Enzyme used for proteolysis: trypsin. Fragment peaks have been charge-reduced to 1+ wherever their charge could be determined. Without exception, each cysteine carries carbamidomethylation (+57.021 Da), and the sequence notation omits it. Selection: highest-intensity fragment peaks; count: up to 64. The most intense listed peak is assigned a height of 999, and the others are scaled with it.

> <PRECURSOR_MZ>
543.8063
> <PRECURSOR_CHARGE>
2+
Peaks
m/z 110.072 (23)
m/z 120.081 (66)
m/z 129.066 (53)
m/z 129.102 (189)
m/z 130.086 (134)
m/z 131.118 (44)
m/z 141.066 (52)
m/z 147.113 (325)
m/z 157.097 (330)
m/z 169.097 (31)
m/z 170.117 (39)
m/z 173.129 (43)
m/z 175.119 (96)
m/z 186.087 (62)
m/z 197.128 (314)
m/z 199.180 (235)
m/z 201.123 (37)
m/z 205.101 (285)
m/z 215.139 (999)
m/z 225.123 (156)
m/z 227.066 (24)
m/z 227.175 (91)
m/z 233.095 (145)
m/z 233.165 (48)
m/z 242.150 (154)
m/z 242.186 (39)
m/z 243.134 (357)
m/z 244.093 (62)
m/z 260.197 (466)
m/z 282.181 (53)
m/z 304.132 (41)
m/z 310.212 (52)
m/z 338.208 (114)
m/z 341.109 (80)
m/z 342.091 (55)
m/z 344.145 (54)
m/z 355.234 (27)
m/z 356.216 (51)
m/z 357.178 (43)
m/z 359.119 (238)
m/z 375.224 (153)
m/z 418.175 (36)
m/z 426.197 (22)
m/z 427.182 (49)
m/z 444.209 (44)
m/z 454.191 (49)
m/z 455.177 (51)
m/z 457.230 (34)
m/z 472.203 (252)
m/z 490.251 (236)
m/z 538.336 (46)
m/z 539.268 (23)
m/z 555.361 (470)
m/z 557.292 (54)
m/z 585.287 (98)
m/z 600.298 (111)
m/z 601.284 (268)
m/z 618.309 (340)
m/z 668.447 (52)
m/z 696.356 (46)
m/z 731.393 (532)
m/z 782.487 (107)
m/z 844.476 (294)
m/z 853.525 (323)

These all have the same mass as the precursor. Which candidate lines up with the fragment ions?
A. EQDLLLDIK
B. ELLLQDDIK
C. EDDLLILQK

B: ELLLQDDIK.

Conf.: confident, 99%
Fragment ions: 215.14 = a2 | 731.39 = y6 | 260.20 = y2 | 243.13 = b2 | 618.31 = y5 | 147.11 = y1 | 844.48 = y7 | 601.28 = y5-NH3 | 472.20 = int(LQDD) | 359.12 = int(QDD) | 490.25 = y4 | 199.18 = int(LL-CO) | 129.10 = y1-H2O | 225.12 = b2-H2O | 242.15 = int(LQ) | 375.22 = y3 | 130.09 = y1-NH3 | 338.21 = b3-H2O | 600.30 = y5-H2O | 227.18 = int(LL) | 244.09 = int(QD) | 344.15 = int(DDI) | 356.22 = b3 | 357.18 = int(LQD) | 242.19 = y2-H2O | 355.23 = int(LLQ)